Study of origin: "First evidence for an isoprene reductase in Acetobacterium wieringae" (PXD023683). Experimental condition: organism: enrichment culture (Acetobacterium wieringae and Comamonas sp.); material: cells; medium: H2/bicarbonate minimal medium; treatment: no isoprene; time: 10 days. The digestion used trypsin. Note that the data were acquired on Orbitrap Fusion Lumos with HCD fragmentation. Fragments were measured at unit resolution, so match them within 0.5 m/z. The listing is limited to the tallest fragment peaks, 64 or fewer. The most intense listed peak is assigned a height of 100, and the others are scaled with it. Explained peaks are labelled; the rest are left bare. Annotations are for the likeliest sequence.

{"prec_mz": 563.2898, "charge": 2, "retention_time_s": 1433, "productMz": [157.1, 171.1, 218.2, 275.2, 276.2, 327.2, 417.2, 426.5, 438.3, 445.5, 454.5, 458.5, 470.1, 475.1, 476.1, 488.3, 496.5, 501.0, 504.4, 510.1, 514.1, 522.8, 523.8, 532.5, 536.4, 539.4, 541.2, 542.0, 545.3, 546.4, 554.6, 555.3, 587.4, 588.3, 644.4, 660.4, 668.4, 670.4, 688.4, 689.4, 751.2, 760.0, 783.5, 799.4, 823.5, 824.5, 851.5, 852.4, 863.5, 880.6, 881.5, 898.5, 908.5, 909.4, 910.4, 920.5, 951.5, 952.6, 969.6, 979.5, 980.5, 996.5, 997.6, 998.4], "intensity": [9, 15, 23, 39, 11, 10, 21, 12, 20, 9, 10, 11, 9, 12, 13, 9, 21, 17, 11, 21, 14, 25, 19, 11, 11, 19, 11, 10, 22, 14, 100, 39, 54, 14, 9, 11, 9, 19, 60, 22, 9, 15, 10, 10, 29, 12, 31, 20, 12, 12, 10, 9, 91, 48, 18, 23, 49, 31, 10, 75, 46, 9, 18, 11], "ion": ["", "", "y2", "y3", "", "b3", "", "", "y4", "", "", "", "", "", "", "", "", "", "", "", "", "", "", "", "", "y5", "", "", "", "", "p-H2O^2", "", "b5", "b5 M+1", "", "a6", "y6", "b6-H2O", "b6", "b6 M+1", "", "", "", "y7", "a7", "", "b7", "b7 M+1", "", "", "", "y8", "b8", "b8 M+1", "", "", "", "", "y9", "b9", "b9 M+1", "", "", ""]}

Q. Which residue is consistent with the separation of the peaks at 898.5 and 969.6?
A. Gap of 71.1 observed, consistent with residue mass 71.0 for alanine (A).

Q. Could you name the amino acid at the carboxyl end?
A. Lysine [K].

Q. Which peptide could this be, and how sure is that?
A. RAVMETYGAK, 99%

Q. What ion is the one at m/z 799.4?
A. The peak at m/z 799.4 is the ion y7, which here means the last 7 residues (METYGAK), charge 1+.

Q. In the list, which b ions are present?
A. b3, b5, b6, b7, b8 and b9.

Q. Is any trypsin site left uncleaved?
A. Yes, 1: after R1.

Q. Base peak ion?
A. The peak at m/z 554.6 is p-H2O^2: the whole peptide after loss of water.